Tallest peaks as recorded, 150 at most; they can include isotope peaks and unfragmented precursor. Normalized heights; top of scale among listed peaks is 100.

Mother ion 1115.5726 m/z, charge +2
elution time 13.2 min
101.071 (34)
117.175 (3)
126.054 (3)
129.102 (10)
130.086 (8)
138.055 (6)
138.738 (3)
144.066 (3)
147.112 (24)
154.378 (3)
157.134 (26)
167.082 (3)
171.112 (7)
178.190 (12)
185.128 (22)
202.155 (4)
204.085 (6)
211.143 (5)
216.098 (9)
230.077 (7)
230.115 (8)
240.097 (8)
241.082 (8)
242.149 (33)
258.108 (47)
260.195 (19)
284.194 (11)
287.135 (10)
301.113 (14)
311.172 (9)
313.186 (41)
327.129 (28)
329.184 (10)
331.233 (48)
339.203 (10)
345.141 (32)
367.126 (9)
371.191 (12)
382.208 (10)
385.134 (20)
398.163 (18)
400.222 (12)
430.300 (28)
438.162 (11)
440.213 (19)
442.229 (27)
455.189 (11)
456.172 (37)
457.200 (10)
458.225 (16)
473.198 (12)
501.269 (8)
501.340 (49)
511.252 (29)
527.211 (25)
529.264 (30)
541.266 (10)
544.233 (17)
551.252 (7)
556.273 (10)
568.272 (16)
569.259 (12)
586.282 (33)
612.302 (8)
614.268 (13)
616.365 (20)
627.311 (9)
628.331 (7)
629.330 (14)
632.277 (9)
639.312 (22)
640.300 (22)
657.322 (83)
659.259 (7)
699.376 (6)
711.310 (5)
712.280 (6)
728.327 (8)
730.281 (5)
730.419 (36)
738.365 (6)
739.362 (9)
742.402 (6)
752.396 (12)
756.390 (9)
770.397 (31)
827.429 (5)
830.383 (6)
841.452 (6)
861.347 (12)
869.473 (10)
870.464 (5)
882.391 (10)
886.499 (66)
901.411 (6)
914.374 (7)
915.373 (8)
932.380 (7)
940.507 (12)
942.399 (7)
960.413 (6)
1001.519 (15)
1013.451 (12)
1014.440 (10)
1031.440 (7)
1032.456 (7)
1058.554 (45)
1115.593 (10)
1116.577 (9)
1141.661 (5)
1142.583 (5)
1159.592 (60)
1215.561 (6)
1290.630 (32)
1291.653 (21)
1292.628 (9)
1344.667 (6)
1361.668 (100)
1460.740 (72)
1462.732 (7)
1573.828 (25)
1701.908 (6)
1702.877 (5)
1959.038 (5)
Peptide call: ALQESGAIVAMTGDGVNDAVALK
P(correct): 0.99
Calculated mass: 2229.1311 Da; Mass error: -0.2 ppm; Explained intensity: 67%; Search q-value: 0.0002; Neutral mass: 2229.131 Da
Ion assignments:
101.071,imm. Q
129.102,y(1)-H2O
130.086,y(1)-NH3
147.112,y(1)
157.134,a(2)
171.112,internal-VA
185.128,b(2)
216.098,internal-SGA
230.077,internal-ND
230.115,internal-QE-CO
240.097,internal-QE-H2O
242.149,internal-LQ
258.108,internal-QE
260.195,y(2)
301.113,internal-NDA
313.186,b(3)
327.129,internal-QES-H2O
329.184,internal-SGAI
331.233,y(3)
345.141,internal-QES
371.191,internal-LQE
430.300,y(4)
442.229,b(4)
458.225,internal-LQES
501.269,a(5)
501.340,y(5)
511.252,b(5)-H2O
529.264,b(5)
568.272,b(6)-H2O
569.259,b(6)-NH3
586.282,b(6)
616.365,y(6)
639.312,b(7)-H2O
640.300,b(7)-NH3
657.322,b(7)
730.419,y(7)
752.396,b(8)-H2O
770.397,b(8)
869.473,b(9)
886.499,y(9)
940.507,b(10)
1001.519,y(10)
1058.554,y(11)
1142.583,y(12)-NH3
1159.592,y(12)
1290.630,y(13)
1361.668,y(14)
1460.740,y(15)
1573.828,y(16)
1701.908,y(18)

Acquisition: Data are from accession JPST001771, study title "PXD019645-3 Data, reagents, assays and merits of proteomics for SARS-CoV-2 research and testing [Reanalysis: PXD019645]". Experimental condition: material: cells. The enzyme used for digestion was trypsin. The experiment used Orbitrap Fusion Lumos as its mass spectrometer.